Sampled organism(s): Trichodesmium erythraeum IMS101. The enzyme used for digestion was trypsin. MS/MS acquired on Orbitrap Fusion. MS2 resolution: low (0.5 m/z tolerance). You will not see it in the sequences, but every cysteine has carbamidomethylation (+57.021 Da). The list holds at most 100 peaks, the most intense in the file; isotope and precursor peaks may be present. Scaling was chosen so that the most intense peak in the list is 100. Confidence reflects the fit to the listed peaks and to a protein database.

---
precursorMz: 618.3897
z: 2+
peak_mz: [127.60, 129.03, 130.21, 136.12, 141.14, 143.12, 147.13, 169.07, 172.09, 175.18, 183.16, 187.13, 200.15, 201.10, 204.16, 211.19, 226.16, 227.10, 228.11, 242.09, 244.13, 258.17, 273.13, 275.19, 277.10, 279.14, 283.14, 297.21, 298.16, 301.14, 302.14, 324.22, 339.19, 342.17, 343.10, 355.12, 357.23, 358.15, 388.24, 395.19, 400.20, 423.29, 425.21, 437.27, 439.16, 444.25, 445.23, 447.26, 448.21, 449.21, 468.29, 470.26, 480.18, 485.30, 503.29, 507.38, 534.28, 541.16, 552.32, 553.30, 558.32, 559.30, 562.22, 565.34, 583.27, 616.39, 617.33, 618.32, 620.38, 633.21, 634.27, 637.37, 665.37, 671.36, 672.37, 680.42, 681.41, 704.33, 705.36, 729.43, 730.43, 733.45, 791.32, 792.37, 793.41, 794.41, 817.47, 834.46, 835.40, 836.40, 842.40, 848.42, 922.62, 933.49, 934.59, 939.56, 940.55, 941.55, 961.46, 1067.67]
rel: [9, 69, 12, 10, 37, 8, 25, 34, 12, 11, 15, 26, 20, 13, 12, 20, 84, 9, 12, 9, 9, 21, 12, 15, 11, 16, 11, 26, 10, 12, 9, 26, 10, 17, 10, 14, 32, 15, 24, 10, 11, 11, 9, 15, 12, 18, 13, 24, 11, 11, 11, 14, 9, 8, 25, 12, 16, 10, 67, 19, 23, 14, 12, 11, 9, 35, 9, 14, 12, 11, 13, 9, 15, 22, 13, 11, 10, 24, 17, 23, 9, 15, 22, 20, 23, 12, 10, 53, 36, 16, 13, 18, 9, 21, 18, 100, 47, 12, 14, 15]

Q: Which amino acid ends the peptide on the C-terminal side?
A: K (lysine).

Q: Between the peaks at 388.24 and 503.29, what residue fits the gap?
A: The two peaks differ by 115.05; this matches aspartate (D), residue mass 115.03.

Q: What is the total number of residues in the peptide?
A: Residue count: 11.

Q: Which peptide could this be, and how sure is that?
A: {"APKPIIIDIQK": 0.99}

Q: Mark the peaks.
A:
147.13  y1
275.19  y2
388.24  y3
503.29  y4
616.39  y5
729.43  y6
939.56  y8
1067.67  y9
169.07  b2
297.21  b3
507.38  b5
733.45  b7
129.03  y1-H2O
258.17  y2-NH3
485.30  y4-H2O
279.14  b3-H2O
141.14  a2
617.33  y5 isotope
730.43  y6 isotope
940.55  y8 isotope

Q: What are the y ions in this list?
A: y1, y2, y3, y4, y5, y6, y8 and y9.

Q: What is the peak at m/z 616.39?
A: You are looking at y5 at m/z 616.39, which corresponds to the last 5 residues (IDIQK), charge 1+.

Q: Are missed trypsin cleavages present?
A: None were missed.

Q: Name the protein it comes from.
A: Anion-transporting ATPase (Tery_0875, Q117P6), residues 294 to 304.